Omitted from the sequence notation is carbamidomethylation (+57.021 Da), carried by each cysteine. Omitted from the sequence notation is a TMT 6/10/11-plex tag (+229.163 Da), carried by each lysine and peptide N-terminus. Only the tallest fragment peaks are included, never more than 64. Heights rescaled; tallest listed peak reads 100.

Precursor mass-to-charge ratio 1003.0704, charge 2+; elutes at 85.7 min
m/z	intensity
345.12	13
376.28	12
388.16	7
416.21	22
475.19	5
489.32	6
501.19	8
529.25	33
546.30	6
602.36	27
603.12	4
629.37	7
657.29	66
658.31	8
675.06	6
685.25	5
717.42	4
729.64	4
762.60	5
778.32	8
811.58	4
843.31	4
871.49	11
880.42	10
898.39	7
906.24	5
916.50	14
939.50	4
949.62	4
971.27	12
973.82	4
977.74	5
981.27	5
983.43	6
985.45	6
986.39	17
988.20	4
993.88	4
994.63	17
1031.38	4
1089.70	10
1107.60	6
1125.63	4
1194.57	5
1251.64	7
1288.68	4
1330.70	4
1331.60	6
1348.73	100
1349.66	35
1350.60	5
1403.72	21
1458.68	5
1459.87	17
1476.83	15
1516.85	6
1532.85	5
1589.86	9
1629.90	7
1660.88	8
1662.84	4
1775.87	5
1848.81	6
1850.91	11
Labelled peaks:
y1 +K 376.28
y2 +L 489.32
y3 +L 602.36
y4 +D 717.42
y8 1194.57
y9 +G 1251.64
y10 +P 1348.73
y10 2+ 675.06
y11 +Q 1476.83
y12 +I 1589.86
y13 +A 1660.88
b1 +D 345.12
b2 +A 416.21
b3 +I 529.25
b4 +Q 657.29
b7 +PGS 898.39
b9 +IN 1125.63
b10 +Y 1288.68
b11 +D 1403.72
b12 +L 1516.85
b13 +L 1629.90
y7-H2O 1089.70
y10-H2O 1330.70
y10-NH3 1331.60
y11-H2O 1458.68
a2 388.16
a3 501.19
a4 629.37
a8 983.43
y5 or b7-H2O 880.42
b4 iso1 658.31
y10 iso1 1349.66
Hits:
1. DAIQPGSINYDLLK | 99%
PTMs: only the fixed ones; Calculated mass: 2004.1297 Da; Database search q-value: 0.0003; Peptide ends: one end was not made by the enzyme

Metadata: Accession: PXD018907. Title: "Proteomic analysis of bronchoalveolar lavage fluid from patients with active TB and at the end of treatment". Sample species: Homo sapiens. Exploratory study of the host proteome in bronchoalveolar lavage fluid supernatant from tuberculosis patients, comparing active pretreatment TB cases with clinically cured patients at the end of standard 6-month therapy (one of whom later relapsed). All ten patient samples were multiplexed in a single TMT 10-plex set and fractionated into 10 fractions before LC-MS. BALF supernatant filtered, concentrated, albumin/IgG depleted, acetone precipitated, FASP trypsin digestion, TMT 10-plex labelling, pooled, C18 StageTip high-pH fractionation (10 fractions); nanoLC C18, Orbitrap Fusion Lumos, positive DDA SPS-MS3. Experimental condition: material: bronchoalveolar lavage fluid supernatant; mixed groups: active TB pretreatment and end of treatment in one TMT set; extract: albumin and IgG depleted, C18 StageTip fractionated peptides; fraction: fraction 5. Cleaved with trypsin. Measured on Orbitrap Fusion Lumos (CID). Low-resolution MS/MS; allow 0.5 m/z on fragment masses.